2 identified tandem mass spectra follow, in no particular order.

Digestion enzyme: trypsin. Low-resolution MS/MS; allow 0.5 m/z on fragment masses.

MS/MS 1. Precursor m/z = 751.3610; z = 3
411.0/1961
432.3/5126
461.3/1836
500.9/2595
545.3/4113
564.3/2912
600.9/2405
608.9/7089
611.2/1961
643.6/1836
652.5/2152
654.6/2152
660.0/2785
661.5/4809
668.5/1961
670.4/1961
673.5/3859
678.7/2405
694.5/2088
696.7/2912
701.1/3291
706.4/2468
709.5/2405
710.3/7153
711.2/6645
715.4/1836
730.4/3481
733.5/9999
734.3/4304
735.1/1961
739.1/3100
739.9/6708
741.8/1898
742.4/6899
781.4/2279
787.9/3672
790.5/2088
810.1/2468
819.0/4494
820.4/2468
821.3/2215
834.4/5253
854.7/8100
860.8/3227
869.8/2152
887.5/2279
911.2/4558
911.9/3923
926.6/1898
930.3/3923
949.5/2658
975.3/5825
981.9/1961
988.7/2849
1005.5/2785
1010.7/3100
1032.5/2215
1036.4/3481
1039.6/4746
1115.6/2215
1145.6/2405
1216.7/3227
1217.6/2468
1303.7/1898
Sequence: MPSAVGYQPTLASEM(ox)GALQER (very high, 99%)
Formula: C95H154N26O33S2 | Intensity explained: 49%
Fragment ions: y3 (432.3) | y4 (545.3) | y6 (673.5) | y7 (820.4) | y7++ (411.0) | y8 (949.5) | y9 (1036.4) | y11++ (611.2) | y12++ (661.5) | y13++ (710.3) | b7 (706.4) | b8 (834.4) | b10 (1032.5) | b11 (1145.6) | b12 (1216.7) | b12++ (608.9) | b13 (1303.7) | b15++ (790.5) | b16++ (819.0) | b17++ (854.7) | b18++ (911.2) | b19++ (975.3) | b20++ (1039.6) | b11-H2O++ (564.3) | b13-H2O++ (643.6) | b15-H2O++ (781.4) | b16-H2O++ (810.1) | b13++ or y12-H2O++ (652.5) | b12 M+1 (1217.6)

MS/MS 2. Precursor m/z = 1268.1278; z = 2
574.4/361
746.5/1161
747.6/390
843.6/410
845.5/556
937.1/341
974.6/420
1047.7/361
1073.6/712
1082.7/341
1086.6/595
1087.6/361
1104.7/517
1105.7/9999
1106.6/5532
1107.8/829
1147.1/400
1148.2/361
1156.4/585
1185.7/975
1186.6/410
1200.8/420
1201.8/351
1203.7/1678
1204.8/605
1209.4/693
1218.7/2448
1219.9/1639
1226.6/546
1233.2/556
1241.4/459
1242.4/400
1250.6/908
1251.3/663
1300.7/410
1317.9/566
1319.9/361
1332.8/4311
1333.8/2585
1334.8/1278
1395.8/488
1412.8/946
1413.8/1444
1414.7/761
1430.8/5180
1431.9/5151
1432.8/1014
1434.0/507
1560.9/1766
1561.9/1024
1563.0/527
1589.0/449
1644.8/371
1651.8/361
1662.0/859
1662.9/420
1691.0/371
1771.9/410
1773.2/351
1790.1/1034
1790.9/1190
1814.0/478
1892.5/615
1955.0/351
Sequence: IELSSSEQTEVNLPYVTADASGPK (high, 90%)
Formula: C109H175N27O42 | Intensity explained: 76%
Fragment ions: y6 (574.4) | y9 (845.5) | y11 (1105.7) | y12 (1218.7) | y13 (1332.8) | y14 (1431.9) | y15 (1560.9) | y16 (1662.0) | y22++ (1147.1) | b10 (1104.7) | b11 (1203.7) | b12 (1317.9) | b13 (1430.8) | b15 (1691.0) | y12-H2O (1200.8) | y16-NH3 (1644.8) | b10-H2O (1086.6) | b11-H2O (1185.7) | b12-NH3 (1300.7) | b13-H2O (1412.8) | b13-NH3 (1413.8) | b7 or y8 (746.5) | y17 or b16 (1790.1) | y11 M+1 (1106.6) | y12-H2O M+1 (1201.8) | b11 M+1 (1204.8) | y12 M+1 (1219.9) | y13 M+1 (1333.8) | b13-NH3 M+1 (1414.7) | y14 M+1 (1432.8) | y15 M+1 (1561.9)